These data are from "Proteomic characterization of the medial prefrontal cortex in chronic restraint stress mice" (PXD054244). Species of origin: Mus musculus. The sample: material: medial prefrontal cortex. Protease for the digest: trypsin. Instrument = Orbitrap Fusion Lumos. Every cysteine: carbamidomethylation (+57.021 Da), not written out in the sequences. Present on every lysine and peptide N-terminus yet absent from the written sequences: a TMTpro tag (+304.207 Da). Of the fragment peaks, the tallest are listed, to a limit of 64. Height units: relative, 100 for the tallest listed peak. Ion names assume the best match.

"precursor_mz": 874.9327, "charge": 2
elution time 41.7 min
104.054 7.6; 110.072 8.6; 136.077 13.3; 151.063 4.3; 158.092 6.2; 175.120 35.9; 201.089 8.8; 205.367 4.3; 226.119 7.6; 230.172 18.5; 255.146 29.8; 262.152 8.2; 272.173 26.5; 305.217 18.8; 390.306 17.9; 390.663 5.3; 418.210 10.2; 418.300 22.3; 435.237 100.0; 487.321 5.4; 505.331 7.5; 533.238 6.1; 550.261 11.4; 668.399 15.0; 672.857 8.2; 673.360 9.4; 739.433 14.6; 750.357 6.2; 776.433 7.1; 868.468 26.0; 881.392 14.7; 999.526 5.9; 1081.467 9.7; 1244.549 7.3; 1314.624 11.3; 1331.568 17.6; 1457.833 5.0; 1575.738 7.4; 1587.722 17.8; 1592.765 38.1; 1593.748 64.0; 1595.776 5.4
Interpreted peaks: 175.120 -> y1 | 272.173 -> y2 | 435.237 -> y3 | 550.261 -> y4 | 881.392 -> y7 | 1081.467 -> y9 | 1244.549 -> y10 | 1331.568 -> y11 | 418.300 -> b1 | 505.331 -> b2 | 668.399 -> b3 | 739.433 -> b4 | 868.468 -> b5 | 999.526 -> b6 | 1314.624 -> b9 | 158.092 -> y1-NH3 | 255.146 -> y2-NH3 | 418.210 -> y3-NH3 | 533.238 -> y4-NH3 | 487.321 -> b2-H2O | 390.306 -> a1 | 201.089 -> internal AE | 104.054 -> immonium M | 136.077 -> immonium Y | 305.217 -> whole tag
Ranking:
1) LSYAEMAEDYPR (confident)
Modified residues: only the fixed ones | Elemental formula: C71[13C]7H118N16[15N]2O25S | Mass error: +5.5 ppm | Residues the ladder does not order: A7-E8